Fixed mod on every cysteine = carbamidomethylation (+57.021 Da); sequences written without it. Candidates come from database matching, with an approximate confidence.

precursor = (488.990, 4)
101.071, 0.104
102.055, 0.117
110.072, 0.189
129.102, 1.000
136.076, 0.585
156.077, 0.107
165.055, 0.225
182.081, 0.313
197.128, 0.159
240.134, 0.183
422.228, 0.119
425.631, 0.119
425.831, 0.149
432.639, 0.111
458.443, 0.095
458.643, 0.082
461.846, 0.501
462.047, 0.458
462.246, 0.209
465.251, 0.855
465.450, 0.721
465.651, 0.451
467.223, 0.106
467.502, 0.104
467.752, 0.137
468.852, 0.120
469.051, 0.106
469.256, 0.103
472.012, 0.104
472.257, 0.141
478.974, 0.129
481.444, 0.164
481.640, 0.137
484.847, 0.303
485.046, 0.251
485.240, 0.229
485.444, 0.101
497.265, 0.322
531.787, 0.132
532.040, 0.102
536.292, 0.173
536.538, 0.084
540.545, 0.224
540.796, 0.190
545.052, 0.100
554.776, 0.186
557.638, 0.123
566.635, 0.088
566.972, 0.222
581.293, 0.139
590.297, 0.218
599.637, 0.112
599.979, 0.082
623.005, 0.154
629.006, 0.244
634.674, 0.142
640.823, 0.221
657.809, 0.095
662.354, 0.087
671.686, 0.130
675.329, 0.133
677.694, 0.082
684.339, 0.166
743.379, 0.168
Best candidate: QLNETSTAN[Deamidated]HIHSRKDT - 90%
PTMs: deamidation on N9 | Molecular formula: C79H129N27O31 | Matched intensity: 17% | Backbone bonds with an ion: 7 of 16 | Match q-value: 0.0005 | Protein: Transmembrane protein 41A (TMEM41A, Q96HV5) | Residues: 248-264 | Organism: Homo sapiens
Labelled peaks: 743.379 (y6); 497.265 (y8++); 554.776 (y9++); 590.297 (y10++); 640.823 (y11++); 684.339 (y12++); 485.240 (b4); 102.055 (y1-H2O); 581.293 (y10-H2O++); 675.329 (y12-H2O++); 467.223 (b4-H2O); 101.071 (a1); 110.072 (imm(H))

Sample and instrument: Derived from Homo sapiens. Proteolysis: chymotrypsin. The fragmentation method was HCD, and the measurements were made on Q Exactive Plus.